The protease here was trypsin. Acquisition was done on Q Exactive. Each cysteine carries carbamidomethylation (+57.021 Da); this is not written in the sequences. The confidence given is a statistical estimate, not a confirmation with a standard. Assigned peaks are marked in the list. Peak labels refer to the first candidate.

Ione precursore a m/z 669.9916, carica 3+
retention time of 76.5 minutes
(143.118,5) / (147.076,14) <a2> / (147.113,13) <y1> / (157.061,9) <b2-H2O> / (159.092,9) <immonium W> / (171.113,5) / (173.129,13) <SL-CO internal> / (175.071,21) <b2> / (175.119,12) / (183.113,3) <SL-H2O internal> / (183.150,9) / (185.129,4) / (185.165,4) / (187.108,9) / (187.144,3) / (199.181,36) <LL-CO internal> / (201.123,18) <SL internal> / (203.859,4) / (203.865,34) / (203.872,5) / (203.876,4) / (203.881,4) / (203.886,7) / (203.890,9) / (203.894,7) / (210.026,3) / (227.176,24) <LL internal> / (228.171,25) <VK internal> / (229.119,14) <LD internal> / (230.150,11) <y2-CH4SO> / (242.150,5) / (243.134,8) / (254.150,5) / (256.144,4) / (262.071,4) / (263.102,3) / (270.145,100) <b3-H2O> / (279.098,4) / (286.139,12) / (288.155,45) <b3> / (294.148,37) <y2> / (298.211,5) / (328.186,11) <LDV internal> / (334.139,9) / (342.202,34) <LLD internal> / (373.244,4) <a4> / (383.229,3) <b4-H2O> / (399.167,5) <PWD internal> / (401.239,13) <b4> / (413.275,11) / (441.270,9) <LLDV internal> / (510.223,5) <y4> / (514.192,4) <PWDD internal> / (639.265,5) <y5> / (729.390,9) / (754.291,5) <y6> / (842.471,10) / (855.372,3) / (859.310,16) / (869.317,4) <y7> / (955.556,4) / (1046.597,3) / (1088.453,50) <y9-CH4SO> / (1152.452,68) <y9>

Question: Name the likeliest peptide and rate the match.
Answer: SSLLLDVKPWDDETDM[+15.9949]K, near certain

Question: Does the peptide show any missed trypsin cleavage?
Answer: Zero missed sites.

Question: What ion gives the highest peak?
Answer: m/z 270.145, ion b3-H2O, the first 3 residues (SSL), charge 1+ after loss of water.

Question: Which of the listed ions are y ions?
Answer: y1, y2, y4, y5, y6, y7 and y9.